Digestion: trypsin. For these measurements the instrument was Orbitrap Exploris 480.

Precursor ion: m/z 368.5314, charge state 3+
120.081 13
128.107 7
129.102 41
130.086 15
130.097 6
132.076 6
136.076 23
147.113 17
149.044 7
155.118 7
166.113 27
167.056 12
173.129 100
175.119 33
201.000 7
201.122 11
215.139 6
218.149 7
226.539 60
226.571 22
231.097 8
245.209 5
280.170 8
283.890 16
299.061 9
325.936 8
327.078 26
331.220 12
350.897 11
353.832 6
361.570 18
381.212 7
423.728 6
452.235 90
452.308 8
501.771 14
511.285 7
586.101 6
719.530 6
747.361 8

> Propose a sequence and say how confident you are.
TVGGTELDRR, 99%

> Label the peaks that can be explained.
* 175.119 = y1 +R
* 331.220 = y2 +R
* 166.113 = y2++
* 280.170 = y4++ +LD
* 423.728 = y7++ +GTE
* 452.235 = y8++ +G
* 501.771 = y9++ +V
* 201.122 = b2 +TV
* 173.129 = a2
* 231.097 = internal-TE

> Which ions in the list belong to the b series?
b2.